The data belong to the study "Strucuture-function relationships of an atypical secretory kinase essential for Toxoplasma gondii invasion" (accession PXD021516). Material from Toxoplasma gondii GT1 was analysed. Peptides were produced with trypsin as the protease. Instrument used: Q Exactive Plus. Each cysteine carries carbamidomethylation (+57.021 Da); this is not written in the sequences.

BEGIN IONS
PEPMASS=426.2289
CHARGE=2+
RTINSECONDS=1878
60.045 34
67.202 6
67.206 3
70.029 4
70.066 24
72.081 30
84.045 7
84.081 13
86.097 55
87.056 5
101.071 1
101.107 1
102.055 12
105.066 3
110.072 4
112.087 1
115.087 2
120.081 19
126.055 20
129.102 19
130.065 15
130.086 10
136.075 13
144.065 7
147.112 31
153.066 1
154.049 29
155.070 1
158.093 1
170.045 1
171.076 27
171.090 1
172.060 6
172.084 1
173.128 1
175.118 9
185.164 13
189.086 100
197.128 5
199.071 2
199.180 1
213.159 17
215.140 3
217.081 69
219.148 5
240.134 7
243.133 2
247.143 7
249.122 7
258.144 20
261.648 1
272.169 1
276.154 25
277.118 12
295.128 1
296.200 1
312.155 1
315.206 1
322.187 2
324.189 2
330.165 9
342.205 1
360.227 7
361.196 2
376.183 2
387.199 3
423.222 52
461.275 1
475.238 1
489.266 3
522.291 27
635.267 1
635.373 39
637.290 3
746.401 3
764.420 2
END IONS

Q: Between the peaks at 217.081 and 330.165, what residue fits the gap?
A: Peak-to-peak difference 113.084; matches leucine or isoleucine (L/I), residue mass 113.084.

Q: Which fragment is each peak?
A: 147.112 (y1); 276.154 (y2); 423.222 (y3); 522.291 (y4); 261.648 (y4^2); 635.373 (y5); 764.420 (y6); 217.081 (b2); 330.165 (b3); 129.102 (y1-H2O); 130.086 (y1-NH3); 258.144 (y2-H2O); 746.401 (y6-H2O); 199.071 (b2-H2O); 312.155 (b3-H2O); 60.045 (a1); 189.086 (a2); 185.164 (internal-LV-CO); 213.159 (internal-LV); 215.140 (internal-EL-CO); 219.148 (internal-VF-CO); 243.133 (internal-EL); 247.143 (internal-VF); 249.122 (internal-FE-CO); 277.118 (internal-FE); 360.227 (internal-LVF); 376.183 (internal-VFE); 489.266 (internal-ELVF); 72.081 (imm V); 84.045 (imm E-H2O); 84.081 (imm K-NH3); 86.097 (imm L/I); 101.107 (imm K); 102.055 (imm E); 120.081 (imm F)

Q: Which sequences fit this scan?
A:
#1 SELVFEK [firm]

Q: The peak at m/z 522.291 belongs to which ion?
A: m/z 522.291, ion y4, the last 4 residues (VFEK), charge 1+.